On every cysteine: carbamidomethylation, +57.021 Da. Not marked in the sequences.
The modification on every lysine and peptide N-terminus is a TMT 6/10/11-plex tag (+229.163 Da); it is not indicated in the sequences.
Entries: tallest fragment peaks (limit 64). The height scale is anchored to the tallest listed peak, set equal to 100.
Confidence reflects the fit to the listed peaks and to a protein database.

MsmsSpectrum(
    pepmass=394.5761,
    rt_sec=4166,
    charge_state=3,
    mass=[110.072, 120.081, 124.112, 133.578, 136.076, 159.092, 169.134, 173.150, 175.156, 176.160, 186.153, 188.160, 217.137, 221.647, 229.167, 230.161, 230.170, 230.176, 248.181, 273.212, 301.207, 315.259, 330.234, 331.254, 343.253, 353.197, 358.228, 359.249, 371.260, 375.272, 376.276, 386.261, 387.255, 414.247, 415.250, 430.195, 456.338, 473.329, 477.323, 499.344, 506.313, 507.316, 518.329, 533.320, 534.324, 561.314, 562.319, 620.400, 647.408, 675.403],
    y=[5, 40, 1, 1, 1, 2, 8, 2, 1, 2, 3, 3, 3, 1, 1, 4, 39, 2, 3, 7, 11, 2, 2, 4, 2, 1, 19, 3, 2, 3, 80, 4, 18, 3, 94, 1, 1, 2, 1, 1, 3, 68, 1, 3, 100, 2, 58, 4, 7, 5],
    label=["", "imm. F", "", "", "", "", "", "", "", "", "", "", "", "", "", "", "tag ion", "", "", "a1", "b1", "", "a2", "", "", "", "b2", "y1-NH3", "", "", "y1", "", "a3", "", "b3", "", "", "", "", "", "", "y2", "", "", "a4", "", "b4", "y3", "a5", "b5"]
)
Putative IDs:
1. AGGFLMK (confidence 99%)
Formula: C49[13C]8H94N10[15N]2O12S
Explained intensity: 87%
Backbone bonds with an ion: 6 of 6
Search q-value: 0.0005
Protein's organism: Homo sapiens

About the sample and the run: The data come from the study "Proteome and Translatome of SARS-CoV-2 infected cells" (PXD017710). The sample analysed here came from Homo sapiens. Sample conditions: run type: fraction series; material: cells; fraction: 7. Cleaved with trypsin. For these measurements the instrument was Q Exactive HF and fragmentation was done by HCD.